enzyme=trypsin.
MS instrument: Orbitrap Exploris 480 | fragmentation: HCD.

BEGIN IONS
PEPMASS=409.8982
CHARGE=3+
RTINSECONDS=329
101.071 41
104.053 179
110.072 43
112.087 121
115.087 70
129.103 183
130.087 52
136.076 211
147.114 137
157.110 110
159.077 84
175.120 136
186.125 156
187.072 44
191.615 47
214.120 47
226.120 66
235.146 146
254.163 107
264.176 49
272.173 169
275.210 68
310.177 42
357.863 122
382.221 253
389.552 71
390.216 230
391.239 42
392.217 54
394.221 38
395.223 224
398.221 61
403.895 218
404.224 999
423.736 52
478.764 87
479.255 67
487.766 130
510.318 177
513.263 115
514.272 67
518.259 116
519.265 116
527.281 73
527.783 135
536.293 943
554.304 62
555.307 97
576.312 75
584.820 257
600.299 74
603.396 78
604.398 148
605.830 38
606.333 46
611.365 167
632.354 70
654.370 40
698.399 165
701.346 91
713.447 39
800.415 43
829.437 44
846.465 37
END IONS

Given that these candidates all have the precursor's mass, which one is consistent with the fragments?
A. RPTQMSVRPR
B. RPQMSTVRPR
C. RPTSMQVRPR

Answer: B
Matching b and y ions: 10 for A, 16 for B and 10 for C.

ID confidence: almost certain, 99%
Peak annotations: 175.120 [y1]; 272.173 [y2]; 264.176 [y4²⁺]; 846.465 [y7]; 423.736 [y7²⁺]; 487.766 [y8²⁺]; 536.293 [y9²⁺]; 357.863 [y9³⁺]; 254.163 [b2]; 382.221 [b3]; 191.615 [b3²⁺]; 513.263 [b4]; 600.299 [b5]; 701.346 [b6]; 800.415 [b7]; 478.764 [b8²⁺]; 527.281 [b9²⁺]; 157.110 [y1-H2O]; 510.318 [y4-NH3]; 611.365 [y5-NH3]; 698.399 [y6-NH3]; 829.437 [y7-NH3]; 479.255 [y8-NH3²⁺]; 527.783 [y9-NH3²⁺]; 403.895 [precursor-H2O³⁺]; 404.224 [precursor-NH3³⁺]; 226.120 [int. PQ]; 101.071 [Imm-Q]; 104.053 [Imm-M]; 112.087 [Imm-R-NH3]